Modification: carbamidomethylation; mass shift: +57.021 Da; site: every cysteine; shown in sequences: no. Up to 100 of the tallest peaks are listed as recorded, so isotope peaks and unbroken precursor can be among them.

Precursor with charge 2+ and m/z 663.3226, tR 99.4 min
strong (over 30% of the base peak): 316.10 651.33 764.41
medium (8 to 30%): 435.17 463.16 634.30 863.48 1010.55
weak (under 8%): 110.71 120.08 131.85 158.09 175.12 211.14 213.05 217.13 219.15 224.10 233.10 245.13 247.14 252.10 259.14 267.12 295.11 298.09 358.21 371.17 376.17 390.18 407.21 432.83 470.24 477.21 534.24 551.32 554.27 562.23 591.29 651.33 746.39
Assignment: (pyro)-QGM(ox)FVLPFMTR (very high)
Calculated mass: 1324.6308 Da
Mass error: -0.1 ppm
Intensity explained: 95%
Bonds covered: 7 of 10
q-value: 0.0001
Protein: Photosystem II CP47 reaction center protein (psbB, P37255)
Location: 58-68
Observed mass: 1324.631 Da
Order taken from the database: Q1-M3, M9-T10
Ions assigned: y1 at 175.12; y3 at 407.21; y4 at 554.27; y5 at 651.33; y6 at 764.41; y7 at 863.48; y8 at 1010.55; b3 at 316.10; b4 at 463.16; b5 at 562.23; y1-17 at 158.09; y2-17 at 259.14; y3-17 at 390.18; y5-17 at 634.30; b3-64 at 252.10; b3-18 at 298.09; a4 at 435.17; a5 at 534.24; int(LP) at 211.14; int(PF-28) at 217.13; int(FV-28) at 219.15; int(MT) at 233.10; int(PF) at 245.13; int(FV) at 247.14; int(M(ox)F-28) at 267.12; int(M(ox)F) at 295.11; int(LPF) at 358.21; int(PFM) at 376.17; int(PFMT) at 477.21; imm F at 120.08

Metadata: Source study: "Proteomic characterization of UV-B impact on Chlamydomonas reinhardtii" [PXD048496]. The sample comes from Chlamydomonas reinhardtii. Conditions of this sample: material: cells, membrane-enriched pellet; treatment: control (UV-B blocked); time: 16 h; medium: High Salt Medium. The proteins had been digested by trypsin. Instrument: Q Exactive HF.